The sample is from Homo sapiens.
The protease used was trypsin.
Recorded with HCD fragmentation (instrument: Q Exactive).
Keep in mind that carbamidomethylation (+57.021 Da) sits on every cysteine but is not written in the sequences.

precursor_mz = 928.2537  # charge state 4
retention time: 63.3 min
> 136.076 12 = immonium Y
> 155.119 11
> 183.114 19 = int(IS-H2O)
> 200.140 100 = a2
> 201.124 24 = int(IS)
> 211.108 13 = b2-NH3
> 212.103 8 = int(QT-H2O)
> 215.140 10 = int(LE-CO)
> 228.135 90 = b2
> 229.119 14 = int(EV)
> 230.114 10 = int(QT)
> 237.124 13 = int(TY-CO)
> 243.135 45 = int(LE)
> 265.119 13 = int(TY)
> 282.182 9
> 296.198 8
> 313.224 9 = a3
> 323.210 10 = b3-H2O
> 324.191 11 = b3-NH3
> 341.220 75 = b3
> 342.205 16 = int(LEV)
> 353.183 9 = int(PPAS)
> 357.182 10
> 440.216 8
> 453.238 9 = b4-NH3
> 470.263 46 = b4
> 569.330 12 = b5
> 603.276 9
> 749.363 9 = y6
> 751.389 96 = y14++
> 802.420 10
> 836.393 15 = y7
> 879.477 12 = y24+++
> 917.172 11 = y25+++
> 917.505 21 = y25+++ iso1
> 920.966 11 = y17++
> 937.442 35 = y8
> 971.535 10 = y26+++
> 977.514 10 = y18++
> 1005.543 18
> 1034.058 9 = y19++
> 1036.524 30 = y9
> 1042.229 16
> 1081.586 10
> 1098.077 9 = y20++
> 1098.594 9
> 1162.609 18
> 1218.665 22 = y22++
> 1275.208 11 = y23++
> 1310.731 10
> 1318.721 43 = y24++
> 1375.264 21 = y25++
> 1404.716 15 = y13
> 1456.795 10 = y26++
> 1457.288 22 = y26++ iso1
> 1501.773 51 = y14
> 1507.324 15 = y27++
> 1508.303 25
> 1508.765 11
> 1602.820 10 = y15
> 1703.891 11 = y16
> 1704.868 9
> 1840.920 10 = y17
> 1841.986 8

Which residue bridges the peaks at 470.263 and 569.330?
That is a gap of 99.067, so it matches valine (V) (residue mass 99.068).

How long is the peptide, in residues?
33 residues.

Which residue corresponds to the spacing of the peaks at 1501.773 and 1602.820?
The gap comes to 101.047. The residue that fits is threonine (T), residue mass 101.048.

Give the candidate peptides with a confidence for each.
* NLLEVQTYISILQQIIHTTPPASIVTSGMREEK (prob. 0.99)

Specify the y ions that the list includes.
y6, y7, y8, y9, y13, y14, y15, y16, y17, y18, y19, y20, y22, y23, y24, y25, y26 and y27.

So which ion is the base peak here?
The ion a2 gives the peak at m/z 200.140; it corresponds to the first 2 residues (NL), charge 1+, minus CO.

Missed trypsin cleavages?
Total missed: 1 (after R30).

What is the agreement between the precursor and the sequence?
With a calculated m/z of 928.2513, the error comes to +2.6 ppm.